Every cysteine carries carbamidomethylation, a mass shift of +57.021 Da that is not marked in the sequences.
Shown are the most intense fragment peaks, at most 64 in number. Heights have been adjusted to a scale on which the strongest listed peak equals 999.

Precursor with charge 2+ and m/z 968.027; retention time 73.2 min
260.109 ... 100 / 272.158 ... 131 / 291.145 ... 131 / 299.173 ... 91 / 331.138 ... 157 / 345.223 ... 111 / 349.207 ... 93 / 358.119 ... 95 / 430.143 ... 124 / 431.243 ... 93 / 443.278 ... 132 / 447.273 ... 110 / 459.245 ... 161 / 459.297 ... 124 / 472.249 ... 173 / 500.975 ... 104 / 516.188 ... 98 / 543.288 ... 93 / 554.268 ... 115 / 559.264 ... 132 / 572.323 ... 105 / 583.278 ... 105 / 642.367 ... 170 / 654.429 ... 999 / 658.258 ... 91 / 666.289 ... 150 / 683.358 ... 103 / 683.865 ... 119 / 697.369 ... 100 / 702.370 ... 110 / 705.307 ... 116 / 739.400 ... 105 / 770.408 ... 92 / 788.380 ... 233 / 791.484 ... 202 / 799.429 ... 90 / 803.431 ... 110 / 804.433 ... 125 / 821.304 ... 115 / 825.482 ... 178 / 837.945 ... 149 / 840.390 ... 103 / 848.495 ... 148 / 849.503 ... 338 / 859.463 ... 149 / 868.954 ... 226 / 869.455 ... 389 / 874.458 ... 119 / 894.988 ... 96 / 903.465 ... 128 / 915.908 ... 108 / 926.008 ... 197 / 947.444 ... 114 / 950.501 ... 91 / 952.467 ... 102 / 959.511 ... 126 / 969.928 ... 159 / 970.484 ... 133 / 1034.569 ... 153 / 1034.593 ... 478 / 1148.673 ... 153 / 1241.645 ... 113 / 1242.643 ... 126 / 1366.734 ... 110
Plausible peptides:
1. VVMQLCGLWGHPVLAVR (0.99)
Formula: C88H143N25O20S2 | Calculated monoisotopic mass: 1934.0383 Da | Intensity explained: 33% | Backbone bonds with an ion: 9 of 16 | Protein: DENN domain-containing protein 4C (DENND4C, Q5VZ89) | Residues: 825-841 | Order not shown by the fragments: L5-G7, P12-L14, A15-R17
Peak labels:
- 654.429: y(6)
- 1034.593: y(9)
- 869.455: y(15)++ iso1
- 788.380: b(7)
- 868.954: y(15)++
- 791.484: y(7)
- 848.495: y(8)
- 959.511: precursor-NH3++
- 345.223: y(3)
- 447.273: internal HPVL
- 803.431: y(14)++
- 739.400: y(13)++

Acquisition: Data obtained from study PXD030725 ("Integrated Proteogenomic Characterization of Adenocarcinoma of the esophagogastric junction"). Sample from Homo sapiens. Sample conditions: material: esophagogastric junction tissue. Proteolysis was carried out with trypsin. Analysis was carried out on autoflex.